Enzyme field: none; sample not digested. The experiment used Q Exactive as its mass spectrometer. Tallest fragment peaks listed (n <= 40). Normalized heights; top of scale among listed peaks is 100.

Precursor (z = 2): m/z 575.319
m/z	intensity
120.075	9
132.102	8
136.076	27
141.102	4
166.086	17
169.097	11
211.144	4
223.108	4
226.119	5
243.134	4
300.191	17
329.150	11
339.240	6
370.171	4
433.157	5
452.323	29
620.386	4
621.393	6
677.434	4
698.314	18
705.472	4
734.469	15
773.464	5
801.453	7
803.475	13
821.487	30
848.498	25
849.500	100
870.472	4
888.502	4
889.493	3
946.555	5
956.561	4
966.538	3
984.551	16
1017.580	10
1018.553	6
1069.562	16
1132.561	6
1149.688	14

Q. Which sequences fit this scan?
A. KPIIPQGSYF - confident, 99%

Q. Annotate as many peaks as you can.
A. imm(Y) = 136.076; y1 = 166.086; y2 = 329.150; b3 = 339.240; internal PQGS = 370.171; b4 = 452.323; b6 = 677.434; y6 = 698.314; b8-H2O = 803.475; b8 = 821.487; a9 = 956.561; b9-H2O = 966.538; b9 = 984.551

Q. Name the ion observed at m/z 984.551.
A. Assignment for m/z 984.551: b9, i.e. the first 9 residues (KPIIPQGSY), charge 1+.

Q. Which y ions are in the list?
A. y1, y2 and y6.

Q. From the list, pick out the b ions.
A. b3, b4, b6, b8 and b9.